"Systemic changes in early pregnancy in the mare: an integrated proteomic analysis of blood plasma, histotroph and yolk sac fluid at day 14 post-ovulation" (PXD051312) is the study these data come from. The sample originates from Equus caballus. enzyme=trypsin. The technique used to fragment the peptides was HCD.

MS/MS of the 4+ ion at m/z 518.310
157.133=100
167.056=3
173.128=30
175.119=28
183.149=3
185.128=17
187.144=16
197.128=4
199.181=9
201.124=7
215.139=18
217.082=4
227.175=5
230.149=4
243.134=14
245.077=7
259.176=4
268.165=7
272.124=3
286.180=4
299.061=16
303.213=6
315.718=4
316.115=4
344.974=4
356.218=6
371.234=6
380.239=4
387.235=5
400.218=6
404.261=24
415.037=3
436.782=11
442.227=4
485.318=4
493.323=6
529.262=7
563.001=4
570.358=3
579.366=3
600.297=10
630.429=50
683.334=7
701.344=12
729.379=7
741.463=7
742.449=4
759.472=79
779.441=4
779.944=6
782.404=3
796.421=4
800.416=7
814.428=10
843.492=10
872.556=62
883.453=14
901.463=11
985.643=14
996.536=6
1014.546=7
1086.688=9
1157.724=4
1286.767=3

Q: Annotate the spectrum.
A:
a2+	157.133
internal TV-CO	173.128
y1+	175.119
b2+	185.128
internal IT-CO	187.144
internal IT-H2O	197.128
internal II-CO	199.181
internal TV	201.124
internal IT	215.139
internal DE-CO	217.082
internal II	227.175
internal TK	230.149
internal IE	243.134
internal DE	245.077
y4++	259.176
b3-H2O+	268.165
internal GVD	272.124
y2+	303.213
y5++	315.718
internal DEA	316.115
internal IIE	356.218
y6-H2O++	371.234
y6++	380.239
y3-NH3+	387.235
internal KGVD	400.218
y3+	404.261
y7++	436.782
y8++	493.323
b6+	570.358
y10++	579.366
y5+	630.429
y6-H2O+	741.463
y6-NH3+	742.449
y6+	759.472
y14++	779.441
y14++ iso1	779.944
y15++	843.492
y7+	872.556
y8+	985.643
y9+	1086.688
y10+	1157.724
y11+	1286.767

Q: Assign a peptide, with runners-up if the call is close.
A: AITVKGVDEATIIEILTKR
Certainty: secure, 99%
Runners-up: none

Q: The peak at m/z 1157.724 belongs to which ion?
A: The ion y10+ gives the peak at m/z 1157.724; it corresponds to the last 10 residues (ATIIEILTKR), charge 1+.